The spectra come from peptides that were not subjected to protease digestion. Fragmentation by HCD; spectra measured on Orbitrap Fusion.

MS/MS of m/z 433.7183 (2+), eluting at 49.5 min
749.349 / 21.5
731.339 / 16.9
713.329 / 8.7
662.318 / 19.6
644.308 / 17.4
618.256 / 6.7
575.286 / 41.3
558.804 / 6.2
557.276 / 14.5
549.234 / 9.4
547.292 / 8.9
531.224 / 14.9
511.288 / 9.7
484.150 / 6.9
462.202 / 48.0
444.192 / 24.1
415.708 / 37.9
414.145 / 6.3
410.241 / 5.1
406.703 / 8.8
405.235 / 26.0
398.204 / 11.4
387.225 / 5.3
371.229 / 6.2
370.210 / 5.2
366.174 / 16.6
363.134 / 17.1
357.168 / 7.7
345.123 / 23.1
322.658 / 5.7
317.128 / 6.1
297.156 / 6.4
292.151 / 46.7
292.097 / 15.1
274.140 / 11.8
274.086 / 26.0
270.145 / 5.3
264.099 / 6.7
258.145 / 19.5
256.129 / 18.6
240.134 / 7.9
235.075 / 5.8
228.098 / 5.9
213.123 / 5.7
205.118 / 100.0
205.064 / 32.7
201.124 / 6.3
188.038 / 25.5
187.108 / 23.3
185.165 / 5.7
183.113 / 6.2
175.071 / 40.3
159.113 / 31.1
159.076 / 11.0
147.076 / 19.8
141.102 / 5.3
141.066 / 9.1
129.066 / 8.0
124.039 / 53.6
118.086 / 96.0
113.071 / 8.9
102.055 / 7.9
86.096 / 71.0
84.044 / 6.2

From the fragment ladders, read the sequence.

The precursor has m/z 433.7183 and charge 2+, which gives a neutral mass of 865.422 Da.

From a start of water plus a proton (19.018), the y ions read from the C-terminal end:
y1 118.086: +99.068 = V
y2 205.118: +87.032 = S
y3 292.151: +87.033 = S
y4 405.235: +113.084 = L/I
From the final y ion to the full peptide (MH+): 461.19 = unidentified residues

b series | from N-terminus | start H+ (1.007):
b2 205.064: +204.057 = possibly C + T, or G + M(+15.99) (order not shown)
b3 292.097: +87.033 = S
b4 363.134: +71.037 = A
b5 462.202: +99.068 = V
b6 575.286: +113.084 = L/I
b7 662.318: +87.032 = S
b8 749.349: +87.031 = S
How far from the last b ion to MH+ minus water? 99.07 = V

Result: {204.057}SAVLSSV, incomplete where a mass is shown. Any L could be I.

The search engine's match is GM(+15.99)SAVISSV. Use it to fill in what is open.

GM(+15.99) weighs 204.057, for the gap of 204.057.
Calculated mass 865.422 Da; observed 865.422 Da.

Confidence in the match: 99%
Annotated peaks:
y2 205.118
y1 118.086
immonium L/I 86.096
b5 462.202
y3 292.151
b6 575.286
int(SS) 175.071
b2 205.064
b3-H2O 274.086
y4 405.235
b5-H2O 444.192
y2-H2O 187.108
b4-H2O 345.123
b8 749.349
int(SS-CO) 147.076
b7 662.318
int(SAV) 258.145
b7-H2O 644.308
b4 363.134
b8-H2O 731.339
b3 292.097
b6-H2O 557.276
y3-H2O 274.140
b5-CH4SO 398.204
int(SA) 159.076
b6-CH4SO 511.288
b2-CH4SO 141.066
a6 547.292
int(SAV-H2O) 240.134
a3 264.099
int(IS) 201.124
int(SAVI) 371.229
int(IS-H2O) 183.113
b3-CH4SO 228.098
int(M(+15.99)S) 235.075
y4-H2O 387.225